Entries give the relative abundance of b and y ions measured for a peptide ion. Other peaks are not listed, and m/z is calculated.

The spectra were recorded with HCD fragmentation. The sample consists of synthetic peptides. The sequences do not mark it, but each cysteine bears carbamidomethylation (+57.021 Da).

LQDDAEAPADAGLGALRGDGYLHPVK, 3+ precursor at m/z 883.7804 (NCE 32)
147.113 ... 0.15 y1
242.150 ... 0.38 b2
246.181 ... 0.05 y2
343.234 ... 0.84 y3
357.177 ... 0.13 b3
472.204 ... 0.09 b4
480.293 ... 0.09 y4
543.241 ... 0.05 b5
593.377 ... 0.02 y5
672.284 ... 0.04 b6
691.881 ... 0.01 y13²⁺
743.321 ... 0.03 b7
748.423 ... 0.03 y14²⁺
776.933 ... 0.02 y15²⁺
812.452 ... 0.33 y16²⁺
813.462 ... 0.13 y7
869.965 ... 0.05 y17²⁺
905.484 ... 0.04 y18²⁺
918.940 ... 0.02 b19²⁺
954.010 ... 1.00 y19²⁺
985.510 ... 0.03 y9
989.529 ... 0.45 y20²⁺
1054.050 ... 0.21 y21²⁺
1089.569 ... 0.17 y22²⁺
1147.082 ... 0.12 y23²⁺
1204.596 ... 0.33 y24²⁺

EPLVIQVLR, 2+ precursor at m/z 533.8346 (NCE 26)
175.119 ... 0.06 y1
227.103 ... 0.01 b2
288.203 ... 0.08 y2
314.711 ... 0.04 y5²⁺
340.187 ... 0.02 b3
364.245 ... 0.02 y6²⁺
387.271 ... 0.12 y3
420.787 ... 0.04 y7²⁺
439.255 ... 0.02 b4
469.313 ... 0.05 y8²⁺
515.330 ... 0.53 y4
552.339 ... 0.01 b5
628.414 ... 1.00 y5
727.482 ... 0.19 y6
779.466 ... 0.01 b7
840.567 ... 0.12 y7
892.550 ... 0.01 b8

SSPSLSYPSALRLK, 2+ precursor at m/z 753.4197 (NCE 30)
147.113 ... 0.03 y1
175.071 ... 0.02 b2
260.197 ... 0.02 y2
272.124 ... 0.02 b3
359.156 ... 0.05 b4
392.756 ... 0.02 y7²⁺
416.298 ... 0.03 y3
472.240 ... 0.03 b5
474.287 ... 0.02 y8²⁺
517.803 ... 0.01 y9²⁺
529.382 ... 0.02 y4
559.272 ... 0.03 b6
574.345 ... 0.05 y10²⁺
600.419 ... 0.02 y5
617.861 ... 0.03 y11²⁺
666.388 ... 0.83 y12²⁺
687.451 ... 0.05 y6
709.904 ... 0.06 y13²⁺
722.336 ... 0.02 b7
784.504 ... 1.00 y7
947.567 ... 0.26 y8
1034.599 ... 0.51 y9
1147.683 ... 0.09 y10
1234.715 ... 0.09 y11
1246.643 ... 0.01 b12
1331.768 ... 0.06 y12
1359.727 ... 0.01 b13